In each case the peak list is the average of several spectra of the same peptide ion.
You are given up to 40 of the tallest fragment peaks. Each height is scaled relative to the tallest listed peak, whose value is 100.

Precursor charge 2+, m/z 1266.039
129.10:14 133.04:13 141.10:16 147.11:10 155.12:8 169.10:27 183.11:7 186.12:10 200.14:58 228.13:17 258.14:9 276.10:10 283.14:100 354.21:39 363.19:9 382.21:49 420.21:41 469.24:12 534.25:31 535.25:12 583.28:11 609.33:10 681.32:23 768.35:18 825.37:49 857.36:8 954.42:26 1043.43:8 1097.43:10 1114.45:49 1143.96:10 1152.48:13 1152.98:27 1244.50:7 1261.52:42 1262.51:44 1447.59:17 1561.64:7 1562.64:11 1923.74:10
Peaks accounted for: y1-H2O at 129.10 | immonium C(cam) at 133.04 | int(PA-CO) at 141.10 | y1 at 147.11 | int(PA) at 169.10 | a2 at 200.14 | b2 at 228.13 | y2-H2O at 258.14 | int(PAN) at 283.14 | y3 at 363.19 | int(PANV) at 382.21 | y4 at 420.21 | int(PANVS) at 469.24 | y5 at 534.25 | y5 M+1 at 535.25 | int(PANVSN) at 583.28 | b6 at 609.33 | y6 at 681.32 | y7 at 768.35 | y8 at 825.37 | y9 at 954.42 | y10-NH3 at 1097.43 | y10 at 1114.45 | y20-NH3 2+ at 1143.96 | y20 2+ at 1152.48 | y20 2+ M+1 at 1152.98 | y11-NH3 at 1244.50 | y11 at 1261.52 | y11 M+1 at 1262.51 | y12 at 1447.59 | y13 at 1561.64 | y13 M+1 at 1562.64
Leading candidate: NIPANVSNC[+57.0215]NWFC[+57.0215]EGSFNGSEK
Probability: 99%
Modifications: carbamidomethylation on C9 and carbamidomethylation on C13
Elemental formula: C107H155N31O37S2
Explained intensity: 89%

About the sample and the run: The specimen is from Homo sapiens. Precursor fragmentation: HCD.